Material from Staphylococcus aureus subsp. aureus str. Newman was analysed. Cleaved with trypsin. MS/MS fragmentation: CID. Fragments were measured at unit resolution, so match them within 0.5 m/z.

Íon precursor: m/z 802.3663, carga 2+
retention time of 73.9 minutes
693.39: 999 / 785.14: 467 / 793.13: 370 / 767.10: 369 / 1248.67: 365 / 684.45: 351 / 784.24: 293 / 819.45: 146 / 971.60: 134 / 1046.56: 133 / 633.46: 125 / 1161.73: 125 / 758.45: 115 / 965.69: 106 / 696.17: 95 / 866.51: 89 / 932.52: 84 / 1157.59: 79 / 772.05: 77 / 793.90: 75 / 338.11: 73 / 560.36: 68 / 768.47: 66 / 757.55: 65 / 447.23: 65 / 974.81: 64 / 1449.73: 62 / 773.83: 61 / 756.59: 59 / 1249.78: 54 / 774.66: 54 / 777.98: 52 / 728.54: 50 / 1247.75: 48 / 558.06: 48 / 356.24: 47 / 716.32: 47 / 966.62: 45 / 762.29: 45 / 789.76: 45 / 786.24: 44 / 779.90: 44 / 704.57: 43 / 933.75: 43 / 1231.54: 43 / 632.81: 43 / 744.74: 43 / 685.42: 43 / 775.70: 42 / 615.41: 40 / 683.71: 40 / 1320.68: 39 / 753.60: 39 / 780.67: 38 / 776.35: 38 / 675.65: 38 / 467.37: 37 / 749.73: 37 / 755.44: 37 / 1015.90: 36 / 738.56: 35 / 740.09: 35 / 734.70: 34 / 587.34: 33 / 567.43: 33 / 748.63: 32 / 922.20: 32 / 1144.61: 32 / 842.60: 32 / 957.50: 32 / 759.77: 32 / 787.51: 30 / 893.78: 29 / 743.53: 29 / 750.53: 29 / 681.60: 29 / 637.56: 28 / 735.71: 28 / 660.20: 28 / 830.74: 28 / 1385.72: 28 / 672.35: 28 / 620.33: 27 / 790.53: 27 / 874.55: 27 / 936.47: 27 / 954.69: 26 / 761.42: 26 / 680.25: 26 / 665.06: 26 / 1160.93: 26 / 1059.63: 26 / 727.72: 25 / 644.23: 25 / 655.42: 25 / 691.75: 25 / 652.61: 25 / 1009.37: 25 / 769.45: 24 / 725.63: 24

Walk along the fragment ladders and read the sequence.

Neutral precursor mass: 1602.718 Da, from m/z 802.3663 at charge 2+.

Take water plus a proton (19.018) as the start and read the y series from the C-terminus:
y ion 447.23: +428.21 = an open gap
y ion 633.46: +186.23 = W
y ion 762.29: +128.83 = E
y ion 819.45: +57.16 = G
y ion 932.52: +113.07 = L/I
y ion 1046.56: +114.04 = N
y ion 1161.73: +115.17 = D
y ion 1248.67: +86.94 = S
y ion 1385.72: +137.05 = H
Spacing between the final y ion and MH+: 218.01 = possibly A + F, or A + M(+15.99), or M + S (order not shown)

b series (read from the N-terminus; start 1.007, a proton):
b ion 356.24: +355.23 = an open gap
b ion 672.35: +316.11 = possibly C(+57.02) + R (order not shown)
b ion 785.14: +112.79 = L/I
b ion 842.60: +57.46 = G
b ion 971.60: +129.00 = E
b ion 1157.59: +185.99 = W
b ion 1320.68: +163.09 = Y
b ion 1449.73: +129.05 = E
Step from the final b ion to the whole peptide (MH+ - H2O): 135.98 = an open gap

These steps get as far as [gap 218.01]HSDNLGEWYE[gap 135.98], leaving the gaps open. I and L are not distinguished.

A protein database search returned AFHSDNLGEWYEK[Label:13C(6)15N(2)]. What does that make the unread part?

The gap of 218.01 is AF, calculated 218.106.
The gap of 135.98 is K[Label:13C(6)15N(2)], calculated 136.109.
Whole peptide: calculated 1602.719 Da, measured 1602.718.

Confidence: 99%
Marked peaks: 356.24 -> b3 | 447.23 -> y3 | 615.41 -> y4-H2O | 633.46 -> y4 | 655.42 -> b6-NH3 | 672.35 -> b6 | 684.45 -> y11-H2O 2+ | 693.39 -> y11 2+ | 762.29 -> y5 | 767.10 -> y12 2+ | 768.47 -> b7-NH3 | 769.45 -> b7-NH3 isotope | 785.14 -> b7 | 786.24 -> b7 isotope | 793.13 -> parent-H2O 2+ | 819.45 -> y6 | 842.60 -> b8 | 932.52 -> y7 | 971.60 -> b9 | 1046.56 -> y8 | 1144.61 -> y9-NH3 | 1157.59 -> b10 | 1161.73 -> y9 | 1248.67 -> y10 | 1249.78 -> y10 isotope | 1320.68 -> b11 | 1385.72 -> y11 | 1449.73 -> b12